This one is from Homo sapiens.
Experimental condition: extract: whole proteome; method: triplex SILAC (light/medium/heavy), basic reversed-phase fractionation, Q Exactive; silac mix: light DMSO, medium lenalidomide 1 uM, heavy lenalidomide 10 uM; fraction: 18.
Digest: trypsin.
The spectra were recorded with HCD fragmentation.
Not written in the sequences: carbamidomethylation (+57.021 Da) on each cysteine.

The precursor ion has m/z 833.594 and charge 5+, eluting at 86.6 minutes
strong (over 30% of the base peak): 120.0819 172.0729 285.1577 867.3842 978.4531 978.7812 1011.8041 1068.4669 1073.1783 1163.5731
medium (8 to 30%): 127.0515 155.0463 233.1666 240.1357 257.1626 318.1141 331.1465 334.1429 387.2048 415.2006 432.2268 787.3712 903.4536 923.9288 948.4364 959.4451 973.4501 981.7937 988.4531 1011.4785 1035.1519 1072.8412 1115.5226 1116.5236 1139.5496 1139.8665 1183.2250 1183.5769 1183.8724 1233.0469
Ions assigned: 903.4536 = y7+ | 1163.5731 = y9+ +PY | 787.3712 = y13++ | 867.3842 = y14++ +C | 923.9288 = y15++ +L | 988.4531 = y16++ +E | 1068.4669 = y17++ +C | 1233.0469 = y20++ +DTI | 959.4451 = y24+++ | 978.4531 = y25+++ +G | 1011.4785 = y26+++ +V | 1035.1519 = y27+++ +A | 1072.8412 = y28+++ +L | 1115.5226 = y29+++ +Q | 172.0729 = b2+ +GN | 285.1577 = b3+ +L | 432.2268 = b4+ +F | 948.4364 = b9+ | 155.0463 = b2-NH3+ | 415.2006 = b4-NH3+ | 257.1626 = a3+ | 318.1141 = int. GEM | 331.1465 = int. MAQ | 334.1429 = int. FGE | 120.0819 = imm F | 978.7812 = y25+++ iso1 | 1011.8041 = y26+++ iso1 | 1073.1783 = y28+++ iso1
Leading candidate: GNLFGEMAQLAVGGPEKDTICELCGESHPYPVTYHMR
How sure: 90%
Formula: C180H275N49O57S4
Monoisotopic mass: 4162.9009 Da
Intensity explained: 82%
Protein: E3 ubiquitin-protein ligase MYCBP2 (MYCBP2, O75592)
Organism: Homo sapiens
Stretches of unproven order: G1-N2, G5-A8, G14-K17, D18-I20, G25-H28, P29-Y30, P31-R37